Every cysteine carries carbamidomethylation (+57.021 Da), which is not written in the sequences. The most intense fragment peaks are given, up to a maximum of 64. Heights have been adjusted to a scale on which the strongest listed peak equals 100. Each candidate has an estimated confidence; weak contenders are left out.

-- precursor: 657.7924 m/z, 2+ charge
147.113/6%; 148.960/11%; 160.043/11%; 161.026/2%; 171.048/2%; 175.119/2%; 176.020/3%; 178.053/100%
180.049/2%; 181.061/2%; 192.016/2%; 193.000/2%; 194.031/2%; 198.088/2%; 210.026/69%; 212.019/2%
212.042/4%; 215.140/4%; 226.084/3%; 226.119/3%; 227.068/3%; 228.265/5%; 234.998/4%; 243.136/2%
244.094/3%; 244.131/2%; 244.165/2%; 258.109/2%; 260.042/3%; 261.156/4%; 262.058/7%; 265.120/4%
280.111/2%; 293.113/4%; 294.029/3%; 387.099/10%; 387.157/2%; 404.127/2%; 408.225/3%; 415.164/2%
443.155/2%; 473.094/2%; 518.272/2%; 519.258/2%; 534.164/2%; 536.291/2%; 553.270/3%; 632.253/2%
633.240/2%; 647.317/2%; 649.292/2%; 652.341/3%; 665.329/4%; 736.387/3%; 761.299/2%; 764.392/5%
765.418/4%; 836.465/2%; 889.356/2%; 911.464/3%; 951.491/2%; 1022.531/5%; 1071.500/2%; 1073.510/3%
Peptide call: QDCFVEQFNK - 99%
Modifications: only the fixed ones | Formula: C57H83N15O19S | Monoisotopic mass: 1313.5710 Da | Share of listed intensity explained: 19% | Cleavages seen: 8 of 9 | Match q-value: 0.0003 | Order not shown by the fragments: Q1-D2
Fragment matches: 147.113 y1 | 226.084 b2-H2O | 227.068 b2-NH3 | 244.094 b2 | 244.131 y2-NH3 | 261.156 y2 | 387.099 b3-NH3 | 404.127 b3 | 408.225 y3 | 518.272 y4-H2O | 519.258 y4-NH3 | 534.164 b4-NH3 | 536.291 y4 | 632.253 b5-H2O | 633.240 b5-NH3 | 647.317 y5-H2O | 649.292 prec-NH3++ | 665.329 y5 | 761.299 b6-H2O | 764.392 y6 | 889.356 b7-H2O | 911.464 y7 | 1071.500 y8
Probably mixed in: YEADALVTYNR (2+), giving 175.119 y1 | 293.113 b2 | 652.341 y5 | 836.465 y7 | 951.491 y8 | 1022.531 y9

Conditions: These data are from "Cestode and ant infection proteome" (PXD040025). The origin of the sample is Temnothorax nylanderi. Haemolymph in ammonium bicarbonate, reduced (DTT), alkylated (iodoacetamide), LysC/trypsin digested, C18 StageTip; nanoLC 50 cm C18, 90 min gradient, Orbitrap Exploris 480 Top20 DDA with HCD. The protein sample was treated with trypsin for digestion. Note that fragmentation was by HCD.